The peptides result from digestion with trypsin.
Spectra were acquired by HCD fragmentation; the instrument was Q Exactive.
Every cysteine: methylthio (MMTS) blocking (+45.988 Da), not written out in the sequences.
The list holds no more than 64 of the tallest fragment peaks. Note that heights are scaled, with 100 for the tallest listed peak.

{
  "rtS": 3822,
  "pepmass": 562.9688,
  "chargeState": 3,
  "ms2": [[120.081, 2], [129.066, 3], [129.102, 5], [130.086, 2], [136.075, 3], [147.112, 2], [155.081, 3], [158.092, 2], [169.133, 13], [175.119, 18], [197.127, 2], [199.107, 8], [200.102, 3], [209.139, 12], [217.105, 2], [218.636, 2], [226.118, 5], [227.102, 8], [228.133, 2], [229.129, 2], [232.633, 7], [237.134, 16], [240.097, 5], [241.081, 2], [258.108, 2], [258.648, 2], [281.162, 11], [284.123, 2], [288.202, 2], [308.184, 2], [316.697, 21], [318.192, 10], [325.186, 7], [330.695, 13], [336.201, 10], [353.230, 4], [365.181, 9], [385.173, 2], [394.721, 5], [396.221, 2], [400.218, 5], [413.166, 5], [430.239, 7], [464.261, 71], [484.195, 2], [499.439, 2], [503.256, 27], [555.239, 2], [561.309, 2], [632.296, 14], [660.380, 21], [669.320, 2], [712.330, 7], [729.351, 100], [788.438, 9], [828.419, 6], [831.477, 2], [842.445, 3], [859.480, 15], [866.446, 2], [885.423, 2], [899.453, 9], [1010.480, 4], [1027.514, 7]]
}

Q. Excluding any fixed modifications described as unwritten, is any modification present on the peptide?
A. No modifications to list.

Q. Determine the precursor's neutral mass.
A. Result 1685.885 Da; calc: (m/z − 1.00728) × 3.

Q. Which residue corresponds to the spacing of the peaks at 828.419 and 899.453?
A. The spacing comes out at 71.034. That corresponds to alanine (A), residue mass 71.037.

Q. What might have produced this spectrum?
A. HVVQPVQAVPEGEAAR
Probability: 0.99
Not ruled out: n/a

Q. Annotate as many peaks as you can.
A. 729.351 = y7, 464.261 = b4, 503.256 = y5, 660.380 = b6, 175.119 = y1, 237.134 = b2, 859.480 = b8, 632.296 = y6, 169.133 = internal-PV-CO, 330.695 = b6(2+), 209.139 = a2, 281.162 = b5(2+), 336.201 = b3, 318.192 = b3-H2O, 365.181 = y7(2+), 899.453 = y9, 788.438 = b7, 227.102 = internal-PE, 199.107 = internal-PE-CO, 232.633 = b4(2+), 1027.514 = y10, 430.239 = b8(2+), 325.186 = internal-VQP, 712.330 = y7-NH3, 828.419 = y8, 413.166 = internal-PEGE, 226.118 = internal-QP, 394.721 = b7(2+), 240.097 = internal-GEA-H2O, 1010.480 = y10-NH3, 842.445 = b8-NH3, 200.102 = internal-QA, 396.221 = internal-PVQA, 158.092 = y1-NH3, 228.133 = internal-VQ, 561.309 = b5, 284.123 = internal-PEG, 831.477 = a8, 197.127 = internal-PV, 258.108 = internal-GEA, 555.239 = internal-PEGEAA, 229.129 = y2-NH3

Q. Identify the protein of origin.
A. ETS-related transcription factor Elf-1 (ELF1, P32519), residues 387 to 402.

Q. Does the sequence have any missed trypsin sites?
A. The peptide contains none.

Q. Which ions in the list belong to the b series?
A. b2, b3, b4, b5, b6, b7 and b8.